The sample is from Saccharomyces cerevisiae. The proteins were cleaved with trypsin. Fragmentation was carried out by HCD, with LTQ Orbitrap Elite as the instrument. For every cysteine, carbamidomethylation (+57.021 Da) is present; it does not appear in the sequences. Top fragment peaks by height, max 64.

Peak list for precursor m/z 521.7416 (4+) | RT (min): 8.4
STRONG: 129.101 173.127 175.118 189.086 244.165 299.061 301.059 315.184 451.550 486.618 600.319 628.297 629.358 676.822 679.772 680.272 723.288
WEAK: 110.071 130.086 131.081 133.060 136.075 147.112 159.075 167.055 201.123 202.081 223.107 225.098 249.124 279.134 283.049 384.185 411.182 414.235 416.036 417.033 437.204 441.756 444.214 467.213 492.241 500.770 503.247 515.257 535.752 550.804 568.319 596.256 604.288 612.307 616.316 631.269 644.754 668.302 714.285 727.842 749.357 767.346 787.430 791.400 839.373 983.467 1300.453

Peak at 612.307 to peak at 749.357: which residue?
The distance between the peaks is 137.050, which fits the residue mass of histidine (H), 137.059.

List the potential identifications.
{"NSSLNDTPGQSPHHYHHR": "99%"}

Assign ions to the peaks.
175.12: y1
612.31: y4
749.36: y5
983.47: y7
492.24: y7^2
535.75: y8^2
628.30: y10^2
676.82: y11^2
451.55: y11^3
202.08: b2
631.27: b6
668.30: b13^2
384.19: b4-H2O
604.29: int(PGQSPH)
110.07: imm(H)
136.08: imm(Y)

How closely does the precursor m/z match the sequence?
The calculated m/z comes out at 521.7415, for an error of +0.2 ppm.

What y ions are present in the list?
y1, y4, y5, y7, y8, y10 and y11.